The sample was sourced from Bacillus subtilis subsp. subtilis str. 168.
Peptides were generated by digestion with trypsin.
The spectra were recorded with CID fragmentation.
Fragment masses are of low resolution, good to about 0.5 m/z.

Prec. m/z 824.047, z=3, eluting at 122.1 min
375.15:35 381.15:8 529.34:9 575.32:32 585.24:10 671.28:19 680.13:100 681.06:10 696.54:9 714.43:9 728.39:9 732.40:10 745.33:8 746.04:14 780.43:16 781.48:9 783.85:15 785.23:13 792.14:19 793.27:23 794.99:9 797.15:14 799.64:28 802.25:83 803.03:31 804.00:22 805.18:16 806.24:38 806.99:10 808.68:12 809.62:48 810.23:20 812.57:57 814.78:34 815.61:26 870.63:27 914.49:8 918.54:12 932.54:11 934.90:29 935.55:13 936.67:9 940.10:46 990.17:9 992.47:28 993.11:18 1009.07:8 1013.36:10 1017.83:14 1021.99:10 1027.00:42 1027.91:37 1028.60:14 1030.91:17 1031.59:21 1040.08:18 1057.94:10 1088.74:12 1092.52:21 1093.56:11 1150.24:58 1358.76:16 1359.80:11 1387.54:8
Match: (carb)-KDEADEAATSAMRDVFDTVPMK, 0.45 or K(carb)DEADEAATSAMRDVFDTVPMK, 0.40
Protein: Fructose-1,6-bisphosphatase class 2 (glpX, Q03224)
Species: Bacillus subtilis
Peaks accounted for, taking the likeliest candidate: 375.15 -> y3, 575.32 -> y5, 585.24 -> b5-NH3, 785.23 -> b7-NH3, 799.64 -> y14^2, 802.25 -> b7, 870.63 -> y16^2, 934.90 -> y17^2, 992.47 -> y18^2, 1092.52 -> y20^2, 1150.24 -> y21^2